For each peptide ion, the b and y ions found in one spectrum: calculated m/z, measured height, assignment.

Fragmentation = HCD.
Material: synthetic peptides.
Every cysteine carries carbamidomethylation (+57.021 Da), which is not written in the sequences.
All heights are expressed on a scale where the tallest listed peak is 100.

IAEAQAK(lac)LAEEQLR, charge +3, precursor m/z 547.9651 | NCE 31
175.119  32 (y1), 185.128  35 (b2)
208.634  1 (y3++), 273.156  2 (y4++)
288.203  10 (y2), 314.171  9 (b3)
373.196  3 (y6++), 385.208  9 (b4)
392.714  11 (b7++), 416.262  17 (y3)
484.774  1 (b9++), 513.267  23 (b5)
545.304  37 (y4), 549.295  23 (b10++)
584.304  32 (b6), 629.344  1 (y10++)
674.347  69 (y5), 729.383  2 (y12++)
745.384  100 (y6), 764.902  1 (y13++)
784.420  21 (b7), 858.468  59 (y7)
897.504  4 (b8), 1058.584  4 (y8)
1129.621  5 (y9), 1328.717  1 (y11)

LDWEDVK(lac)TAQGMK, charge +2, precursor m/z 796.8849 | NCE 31
147.113  23 (y1), 229.118  30 (b2)
278.153  2 (y2), 335.175  30 (y3)
415.198  38 (b3), 463.233  22 (y4)
534.270  39 (y5), 544.240  17 (b4)
635.318  68 (y6), 658.312  1 (b11++)
659.267  21 (b5), 758.336  8 (b6)
835.434  100 (y7), 934.503  38 (y8)
1049.530  94 (y9), 1130.536  1 (b9)
1178.572  43 (y10), 1258.595  1 (b10)
1315.616  2 (b11), 1364.651  7 (y11)
1479.678  11 (y12)

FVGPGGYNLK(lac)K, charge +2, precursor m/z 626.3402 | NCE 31
147.113  55 (y1), 247.144  44 (b2)
304.166  28 (b3), 347.229  31 (y2)
369.213  5 (y5++), 460.313  21 (y3)
474.761  100 (y8++), 503.272  46 (y9++)
515.261  1 (b6), 574.356  19 (y4)
737.419  24 (y5), 792.367  1 (b8)
794.441  25 (y6), 851.462  52 (y7)
905.452  3 (b9), 948.515  41 (y8)
1005.536  90 (y9), 1104.605  7 (y10)

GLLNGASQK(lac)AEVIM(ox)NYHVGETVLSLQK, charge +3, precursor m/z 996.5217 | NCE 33
147.113  41 (y1), 171.113  47 (b2)
275.171  37 (y2), 284.197  31 (b3)
388.255  24 (y3), 398.240  6 (b4)
471.256  4 (b9++), 475.287  65 (y4)
526.298  8 (b6), 588.372  26 (y5)
605.843  11 (y11++), 613.330  8 (b7)
687.375  5 (y12++), 687.440  10 (y6)
788.488  17 (y7), 817.914  16 (y14++)
874.456  19 (y15++), 917.530  5 (y8)
941.505  5 (b9), 974.552  100 (y9)
988.512  27 (y17++), 1024.030  40 (y18++)
1073.620  31 (y10), 1100.539  7 (b20++)
1124.088  26 (y19++), 1141.585  9 (b11)
1210.679  58 (y11), 1231.633  28 (y21++)
1295.663  14 (y23++), 1300.655  8 (b24++)
1352.684  8 (y24++), 1373.742  17 (y12)
1487.785  28 (y13), 1634.821  21 (y14)
1747.905  16 (y15), 1846.973  10 (y16)

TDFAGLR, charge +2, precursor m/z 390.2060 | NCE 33
175.119  56 (y1), 217.082  41 (b2)
282.169  1 (y5++), 288.203  1 (y2)
563.330  100 (y5), 678.357  43 (y6)

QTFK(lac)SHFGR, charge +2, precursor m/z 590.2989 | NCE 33
175.119  33 (y1), 230.114  11 (b2)
232.140  28 (y2), 258.638  6 (y4++)
302.154  4 (y5++), 377.182  8 (b3)
379.209  43 (y3), 402.212  15 (y6++)
475.746  14 (y7++), 516.268  41 (y4)
526.270  11 (y8++), 603.300  100 (y5)
803.416  47 (y6), 950.484  68 (y7)
1005.479  4 (b8), 1051.532  17 (y8)

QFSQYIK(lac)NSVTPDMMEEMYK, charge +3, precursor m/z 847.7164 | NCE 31
147.113  21 (y1), 276.134  27 (b2)
310.176  33 (y2), 363.166  24 (b3)
441.217  21 (y3), 481.195  1 (y7++)
484.248  9 (b7++), 491.225  13 (b4)
570.259  18 (y4), 584.785  7 (b9++)
587.235  52 (y9++), 634.320  4 (b10++)
637.759  11 (y10++), 654.288  37 (b5)
684.843  3 (b11++), 699.302  22 (y5)
767.372  39 (b6), 830.342  18 (y6)
921.924  1 (b15++), 944.430  1 (y15++)
961.383  22 (y7), 967.488  10 (b7)
1076.410  24 (y8), 1081.531  4 (b8)
1168.563  7 (b9), 1173.463  100 (y9)
1274.510  56 (y10), 1373.579  7 (y11)
1460.611  4 (y12), 1574.654  2 (y13)
1711.800  1 (b14), 1774.770  1 (y14)

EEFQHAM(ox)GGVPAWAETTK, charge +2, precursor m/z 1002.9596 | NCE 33
147.113  31 (y1), 248.160  35 (y2)
259.092  15 (b2), 349.208  40 (y3)
478.251  24 (y4), 549.288  44 (y5)
671.278  35 (b5), 735.367  26 (y6)
736.354  36 (y14++), 742.315  38 (b6)
806.404  7 (y7), 873.917  7 (y16++)
889.351  9 (b7), 903.457  100 (y8)
1059.547  8 (y10), 1102.462  45 (b10)
1116.568  35 (y11), 1263.604  12 (y12)
1334.641  16 (y13), 1471.700  11 (y14)

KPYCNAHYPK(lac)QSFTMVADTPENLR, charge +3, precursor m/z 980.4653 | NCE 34
175.119  22 (y1), 226.155  14 (b2)
288.203  7 (y2), 389.218  5 (b3)
402.246  11 (y3), 628.341  40 (y5)
729.389  100 (y6), 844.416  41 (y7)
915.453  85 (y8), 1014.521  64 (y9)
1145.562  47 (y10), 1246.610  62 (y11)
1393.678  25 (y12), 1480.710  33 (y13)
1608.769  15 (y14), 1905.938  13 (y16)

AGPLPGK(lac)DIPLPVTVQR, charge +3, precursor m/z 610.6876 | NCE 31
129.066  18 (b2), 175.119  38 (y1)
226.119  57 (b3), 301.685  1 (y5++)
303.178  4 (y2), 339.203  40 (b4)
350.211  43 (y6++), 402.246  5 (y3)
436.255  9 (b5), 493.277  1 (b6)
503.294  34 (y4), 602.362  28 (y5)
699.415  100 (y6), 802.972  3 (y14++)
808.420  23 (b8), 812.499  3 (y7)
828.472  1 (b16++), 909.552  30 (y8)
921.504  36 (b9), 1018.557  2 (b10)
1022.636  1 (y9), 1131.641  10 (b11)
1137.663  1 (y10), 1527.878  1 (b15)

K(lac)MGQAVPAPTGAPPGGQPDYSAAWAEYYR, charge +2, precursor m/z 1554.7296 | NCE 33
175.119  12 (y1), 332.164  24 (b2)
501.246  13 (y3), 517.244  15 (b4)
588.281  45 (b5), 630.288  18 (y4)
687.349  42 (b6), 701.325  24 (y5)
887.405  31 (y6), 958.442  19 (y7)
964.434  100 (y17++), 1029.479  13 (y8)
1116.511  26 (y9), 1127.514  19 (y21++)
1279.574  47 (y10), 1491.654  57 (y12)
1830.808  13 (y16), 1927.861  46 (y17)